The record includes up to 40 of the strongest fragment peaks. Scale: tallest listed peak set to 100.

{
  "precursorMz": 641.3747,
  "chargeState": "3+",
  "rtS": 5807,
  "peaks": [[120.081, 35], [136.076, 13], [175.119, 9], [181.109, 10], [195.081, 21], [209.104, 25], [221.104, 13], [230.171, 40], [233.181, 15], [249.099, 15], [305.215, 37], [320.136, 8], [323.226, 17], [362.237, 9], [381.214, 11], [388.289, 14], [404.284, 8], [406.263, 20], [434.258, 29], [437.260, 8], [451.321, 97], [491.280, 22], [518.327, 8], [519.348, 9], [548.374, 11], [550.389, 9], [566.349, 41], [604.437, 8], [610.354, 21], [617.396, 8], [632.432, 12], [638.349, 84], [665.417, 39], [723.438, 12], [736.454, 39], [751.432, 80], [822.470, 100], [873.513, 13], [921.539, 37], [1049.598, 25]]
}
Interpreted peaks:
Imm-F 120.081
int. HA-28 181.109
int. HA 209.104
intact tag 305.215
a(1) 406.263
b(1) 434.258
y(5)^2 437.260
y(1) 451.321
b(2) 491.280
y(2) 566.349
a(3) 610.354
b(3) 638.349
y(3) 665.417
a(4) 723.438
y(4) 736.454
b(4) 751.432
b(5) 822.470
y(5) 873.513
b(6) 921.539
b(7) 1049.598
First choice: (+304.21)-EGFLAVQHAVDK(+304.21) - very high
Modifications: a TMTpro tag on the N-terminus and a TMTpro tag on K12 | Mass error: +5.4 ppm | Share of listed intensity explained: 75% | Backbone bonds with an ion: 11 of 11 | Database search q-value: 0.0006

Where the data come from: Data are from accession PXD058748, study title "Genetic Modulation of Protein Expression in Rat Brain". Organism of origin: Rattus norvegicus. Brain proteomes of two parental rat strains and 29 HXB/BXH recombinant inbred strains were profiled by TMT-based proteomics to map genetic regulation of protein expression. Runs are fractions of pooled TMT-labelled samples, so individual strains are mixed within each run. Experimental condition: material: whole brain. Protein cleavage by trypsin. Note that the data were acquired on Orbitrap Fusion with HCD fragmentation.